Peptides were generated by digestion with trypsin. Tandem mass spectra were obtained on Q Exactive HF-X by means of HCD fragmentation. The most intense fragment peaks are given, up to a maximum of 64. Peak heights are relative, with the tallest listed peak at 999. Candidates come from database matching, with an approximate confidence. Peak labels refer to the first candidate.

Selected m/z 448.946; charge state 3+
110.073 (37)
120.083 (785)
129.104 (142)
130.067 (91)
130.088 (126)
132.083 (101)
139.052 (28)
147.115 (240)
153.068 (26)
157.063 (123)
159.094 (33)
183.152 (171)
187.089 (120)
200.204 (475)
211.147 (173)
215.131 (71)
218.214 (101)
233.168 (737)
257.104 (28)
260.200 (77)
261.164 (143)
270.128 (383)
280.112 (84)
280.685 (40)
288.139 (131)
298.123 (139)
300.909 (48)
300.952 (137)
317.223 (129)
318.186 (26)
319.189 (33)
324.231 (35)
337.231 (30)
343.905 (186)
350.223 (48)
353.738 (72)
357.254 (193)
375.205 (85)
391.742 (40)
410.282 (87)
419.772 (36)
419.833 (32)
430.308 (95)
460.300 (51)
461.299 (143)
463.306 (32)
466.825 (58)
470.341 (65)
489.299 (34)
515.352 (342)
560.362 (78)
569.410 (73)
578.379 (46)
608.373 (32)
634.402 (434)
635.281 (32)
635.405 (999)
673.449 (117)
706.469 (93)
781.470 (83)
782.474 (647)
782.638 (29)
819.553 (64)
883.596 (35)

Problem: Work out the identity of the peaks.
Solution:
147.12: y1 +K
260.20: y2 +L
357.25: y3 +P
470.34: y4 +L
569.41: y5 +V
706.47: y6 +H
353.74: y6^2+
819.55: y7 +L
410.28: y7^2+
466.83: y8^2+ +L
515.35: y9^2+ +P
343.91: y9^3+
129.10: y1-H2O
130.09: y1-NH3
298.12: b2-H2O
288.14: a2
110.07: imm. H
159.09: imm. W

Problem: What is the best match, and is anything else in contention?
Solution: EWPLLHVLPLK 0.99
Another precursor seems to contribute: LFGFLGLK (2+, m/z 447.78): b2 261.16, y3 317.22, b3 318.19, y4 430.31, y6 634.40, y7 781.47